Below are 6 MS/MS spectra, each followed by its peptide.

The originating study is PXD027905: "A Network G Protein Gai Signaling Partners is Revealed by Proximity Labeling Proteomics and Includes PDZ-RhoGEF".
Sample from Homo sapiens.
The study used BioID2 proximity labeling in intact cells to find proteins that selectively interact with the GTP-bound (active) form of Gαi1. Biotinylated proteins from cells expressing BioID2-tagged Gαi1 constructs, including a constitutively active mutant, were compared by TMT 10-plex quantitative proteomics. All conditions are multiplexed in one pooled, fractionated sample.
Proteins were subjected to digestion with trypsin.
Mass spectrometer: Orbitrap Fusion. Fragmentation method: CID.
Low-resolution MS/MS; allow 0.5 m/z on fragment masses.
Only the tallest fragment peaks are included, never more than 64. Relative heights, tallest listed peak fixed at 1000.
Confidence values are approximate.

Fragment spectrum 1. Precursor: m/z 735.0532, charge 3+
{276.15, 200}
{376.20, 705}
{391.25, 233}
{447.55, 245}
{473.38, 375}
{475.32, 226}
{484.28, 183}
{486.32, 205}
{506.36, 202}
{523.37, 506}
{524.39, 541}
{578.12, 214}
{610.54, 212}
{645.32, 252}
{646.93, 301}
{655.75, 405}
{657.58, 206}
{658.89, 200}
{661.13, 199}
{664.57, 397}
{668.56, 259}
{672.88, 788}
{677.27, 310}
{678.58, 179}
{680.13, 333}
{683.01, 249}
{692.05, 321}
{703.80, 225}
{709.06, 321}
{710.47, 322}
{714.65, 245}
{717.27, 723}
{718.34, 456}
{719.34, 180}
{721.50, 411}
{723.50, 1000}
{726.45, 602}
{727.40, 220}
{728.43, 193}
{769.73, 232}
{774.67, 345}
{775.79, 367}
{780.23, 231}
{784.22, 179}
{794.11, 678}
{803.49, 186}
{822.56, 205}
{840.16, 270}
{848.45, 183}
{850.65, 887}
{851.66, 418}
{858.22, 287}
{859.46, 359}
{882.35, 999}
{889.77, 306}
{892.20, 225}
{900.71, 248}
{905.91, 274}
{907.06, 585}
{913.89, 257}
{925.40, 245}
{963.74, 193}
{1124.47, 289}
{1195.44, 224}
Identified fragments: 276.15: y_2+ | 391.25: y_3+ | 794.11: b_12++ | 850.65: b_13++ | 907.06: b_14++ | 672.88: y_11++ or b_10++ | 859.46: y_7+ or b_6+
Possible peptides:
1. [+229.1629]-DSLNEAWADLLELLDTR	90%
Formula: C94[13C]4H156N23[15N]O33

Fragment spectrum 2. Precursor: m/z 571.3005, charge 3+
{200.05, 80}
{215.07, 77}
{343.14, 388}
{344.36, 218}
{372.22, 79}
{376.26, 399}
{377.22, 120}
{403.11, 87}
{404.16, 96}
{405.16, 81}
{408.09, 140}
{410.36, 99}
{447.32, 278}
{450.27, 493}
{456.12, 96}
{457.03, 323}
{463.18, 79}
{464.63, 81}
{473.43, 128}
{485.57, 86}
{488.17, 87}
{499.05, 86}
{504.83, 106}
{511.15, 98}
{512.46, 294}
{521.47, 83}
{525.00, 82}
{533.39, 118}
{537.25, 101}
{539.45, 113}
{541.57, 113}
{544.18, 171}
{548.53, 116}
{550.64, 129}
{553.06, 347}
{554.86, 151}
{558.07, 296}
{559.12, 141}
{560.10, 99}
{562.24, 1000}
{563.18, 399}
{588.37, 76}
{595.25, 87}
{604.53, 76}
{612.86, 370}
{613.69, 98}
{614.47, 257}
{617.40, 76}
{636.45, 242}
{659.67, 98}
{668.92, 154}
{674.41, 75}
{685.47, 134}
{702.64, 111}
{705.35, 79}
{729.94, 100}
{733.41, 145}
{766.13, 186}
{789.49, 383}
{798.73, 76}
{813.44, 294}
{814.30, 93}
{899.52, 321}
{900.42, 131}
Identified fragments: 447.32: y_3+ | 899.52: y_7+ | 450.27: y_7++ | 614.47: b_4+ | 685.47: b_5+ | 813.44: b_6+ | 456.12: b_7++ | 512.46: b_8++ | 766.13: b_12++ | 814.30: b_6+ 13C | 900.42: y_7+ 13C
Possible peptides:
1. [+229.1629]-ESPAAQPLLEHQY	90%
Formula: C74[13C]4H119N18[15N]O24

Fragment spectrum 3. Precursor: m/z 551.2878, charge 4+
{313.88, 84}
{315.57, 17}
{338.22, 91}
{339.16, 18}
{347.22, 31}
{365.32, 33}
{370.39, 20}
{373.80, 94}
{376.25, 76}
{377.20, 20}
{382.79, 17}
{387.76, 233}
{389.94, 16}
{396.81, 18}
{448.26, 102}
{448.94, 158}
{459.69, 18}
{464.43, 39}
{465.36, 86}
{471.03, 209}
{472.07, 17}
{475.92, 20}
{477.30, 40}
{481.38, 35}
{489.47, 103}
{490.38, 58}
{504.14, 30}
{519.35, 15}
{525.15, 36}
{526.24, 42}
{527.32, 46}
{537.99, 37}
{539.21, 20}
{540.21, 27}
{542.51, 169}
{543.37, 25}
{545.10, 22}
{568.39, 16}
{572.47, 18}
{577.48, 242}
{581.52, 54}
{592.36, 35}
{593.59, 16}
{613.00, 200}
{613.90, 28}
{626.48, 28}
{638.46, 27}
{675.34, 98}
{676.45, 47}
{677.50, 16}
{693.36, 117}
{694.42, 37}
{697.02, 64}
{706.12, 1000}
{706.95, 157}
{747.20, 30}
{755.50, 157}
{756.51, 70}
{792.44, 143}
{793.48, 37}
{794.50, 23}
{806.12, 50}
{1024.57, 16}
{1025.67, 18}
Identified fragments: 540.21: y_4+ | 477.30: y_7++ | 577.48: y_9++ | 613.00: y_10++ | 706.12: y_11++ | 471.03: y_11+++ | 755.50: y_12++ | 464.43: b_2+ | 592.36: b_3+ | 693.36: b_4+ | 792.44: b_5+ | 675.34: b_4-H2O+ | 676.45: b_4-H2O+ 13C | 694.42: b_4+ 13C | 793.48: b_5+ 13C
Possible peptides:
1. [+229.1629]-SFQTVWATVFEHHVER	99%
Formula: C99[13C]4H149N26[15N]O27

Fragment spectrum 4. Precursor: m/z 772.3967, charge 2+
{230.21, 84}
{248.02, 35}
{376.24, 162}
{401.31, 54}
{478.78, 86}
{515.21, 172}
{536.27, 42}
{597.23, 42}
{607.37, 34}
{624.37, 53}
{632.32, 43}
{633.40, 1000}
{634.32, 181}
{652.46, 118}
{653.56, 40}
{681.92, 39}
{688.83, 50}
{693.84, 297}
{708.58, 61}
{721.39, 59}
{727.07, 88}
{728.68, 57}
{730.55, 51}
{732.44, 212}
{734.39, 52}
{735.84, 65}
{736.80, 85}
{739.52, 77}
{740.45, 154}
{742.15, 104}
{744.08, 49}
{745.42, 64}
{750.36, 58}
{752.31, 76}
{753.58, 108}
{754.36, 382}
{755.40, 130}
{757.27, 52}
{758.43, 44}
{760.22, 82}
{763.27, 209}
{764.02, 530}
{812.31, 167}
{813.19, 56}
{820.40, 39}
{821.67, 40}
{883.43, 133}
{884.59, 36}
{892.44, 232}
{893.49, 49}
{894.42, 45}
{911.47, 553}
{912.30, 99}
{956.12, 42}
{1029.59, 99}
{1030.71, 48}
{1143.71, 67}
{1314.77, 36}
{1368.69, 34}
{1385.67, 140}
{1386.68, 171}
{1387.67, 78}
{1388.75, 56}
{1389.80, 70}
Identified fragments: 376.24: y_1+ | 536.27: y_2+ | 633.40: y_3+ | 732.44: y_4+ | 892.44: y_5+ | 1029.59: y_6+ | 1143.71: y_7+ | 401.31: b_2+ | 515.21: b_3+ | 652.46: b_4+ | 812.31: b_5+ | 911.47: b_6+ | 624.37: a_4+ | 883.43: a_6+ | 763.27: prec-H2O++ | 653.56: b_4+ 13C | 813.19: b_5+ 13C | 912.30: b_6+ 13C | 1030.71: y_6+ 13C
Possible peptides:
1. [+229.1629]-GNNHC[+57.0215]VPC[+57.0215]K[+229.1629]	99%
Formula: C58[13C]8H108N18[15N]2O18S2

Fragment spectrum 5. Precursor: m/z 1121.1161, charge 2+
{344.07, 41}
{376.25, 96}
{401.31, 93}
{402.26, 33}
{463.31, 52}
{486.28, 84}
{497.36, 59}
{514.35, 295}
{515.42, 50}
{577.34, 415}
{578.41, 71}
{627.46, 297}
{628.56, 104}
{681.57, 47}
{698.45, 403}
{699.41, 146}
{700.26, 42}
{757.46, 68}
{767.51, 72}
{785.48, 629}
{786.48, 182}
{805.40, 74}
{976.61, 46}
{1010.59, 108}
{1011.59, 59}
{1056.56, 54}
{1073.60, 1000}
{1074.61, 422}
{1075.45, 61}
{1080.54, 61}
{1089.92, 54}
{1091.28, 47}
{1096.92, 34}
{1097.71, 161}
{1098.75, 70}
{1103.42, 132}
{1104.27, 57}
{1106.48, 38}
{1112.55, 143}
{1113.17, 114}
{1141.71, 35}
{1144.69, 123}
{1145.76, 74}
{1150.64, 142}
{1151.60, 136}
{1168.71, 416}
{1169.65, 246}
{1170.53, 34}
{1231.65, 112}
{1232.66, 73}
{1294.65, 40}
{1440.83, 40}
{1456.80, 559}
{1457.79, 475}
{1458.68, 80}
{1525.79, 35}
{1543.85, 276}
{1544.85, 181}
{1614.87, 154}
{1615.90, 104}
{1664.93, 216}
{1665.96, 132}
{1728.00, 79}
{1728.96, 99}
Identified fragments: 376.25: y_1+ | 463.31: y_2+ | 577.34: y_3+ | 805.40: y_5+ | 976.61: y_7+ | 1073.60: y_8+ | 1144.69: y_9+ | 1231.65: y_10+ | 1456.80: y_12+ | 1543.85: y_13+ | 1614.87: y_14+ | 1728.00: y_15+ | 401.31: b_2+ | 514.35: b_3+ | 627.46: b_4+ | 698.45: b_5+ | 785.48: b_6+ | 1010.59: b_8+ | 1097.71: b_9+ | 1168.71: b_10+ | 1664.93: b_15+ | 1056.56: y_8-NH3+ | 1525.79: y_13-H2O+ | 497.36: b_3-NH3+ | 681.57: b_5-NH3+ | 767.51: b_6-H2O+ | 1080.54: b_9-NH3+ | 1150.64: b_10-H2O+ | 486.28: a_3+ | 757.46: a_6+ | 402.26: b_2+ 13C | 515.42: b_3+ 13C | 578.41: y_3+ 13C | 628.56: b_4+ 13C | 699.41: b_5+ 13C | 786.48: b_6+ 13C | 1011.59: b_8+ 13C | 1074.61: y_8+ 13C | 1098.75: b_9+ 13C | 1145.76: y_9+ 13C | 1169.65: b_10+ 13C | 1232.66: y_10+ 13C | 1457.79: y_12+ 13C | 1544.85: y_13+ 13C | 1615.90: y_14+ 13C | 1665.96: b_15+ 13C | 1728.96: y_15+ 13C
Possible peptides:
1. [+229.1629]-NGILASPQSAPGNLDNSK[+229.1629]	99%
Formula: C90[13C]8H163N25[15N]2O32

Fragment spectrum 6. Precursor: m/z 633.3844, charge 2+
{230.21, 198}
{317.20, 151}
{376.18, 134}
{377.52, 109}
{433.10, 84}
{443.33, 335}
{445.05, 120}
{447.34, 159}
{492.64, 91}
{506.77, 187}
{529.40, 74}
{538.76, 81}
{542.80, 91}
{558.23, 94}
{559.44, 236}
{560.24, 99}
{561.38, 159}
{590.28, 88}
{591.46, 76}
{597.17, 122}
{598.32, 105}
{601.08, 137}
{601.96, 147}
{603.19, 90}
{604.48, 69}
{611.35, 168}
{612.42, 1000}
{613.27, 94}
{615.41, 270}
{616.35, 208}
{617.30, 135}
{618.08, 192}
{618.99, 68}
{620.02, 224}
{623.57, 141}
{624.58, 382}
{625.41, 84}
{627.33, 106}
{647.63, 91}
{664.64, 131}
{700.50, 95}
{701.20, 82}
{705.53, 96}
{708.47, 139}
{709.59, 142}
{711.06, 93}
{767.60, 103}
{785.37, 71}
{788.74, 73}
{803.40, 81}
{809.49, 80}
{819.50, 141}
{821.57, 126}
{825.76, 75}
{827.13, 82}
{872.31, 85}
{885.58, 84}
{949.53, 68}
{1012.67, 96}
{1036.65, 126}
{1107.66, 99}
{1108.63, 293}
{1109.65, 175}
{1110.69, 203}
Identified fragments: 376.18: y_1+ | 447.34: y_2+ | 561.38: y_3+ | 708.47: y_4+ | 821.57: y_5+ | 949.53: y_6+ | 317.20: b_1+ | 558.23: b_3+ | 705.53: b_4+ | 819.50: b_5+ | 624.58: prec-H2O++
Possible peptides:
1. [+229.1629]-SQLFNAK[+229.1629]	99%
Formula: C52[13C]8H98N12[15N]2O15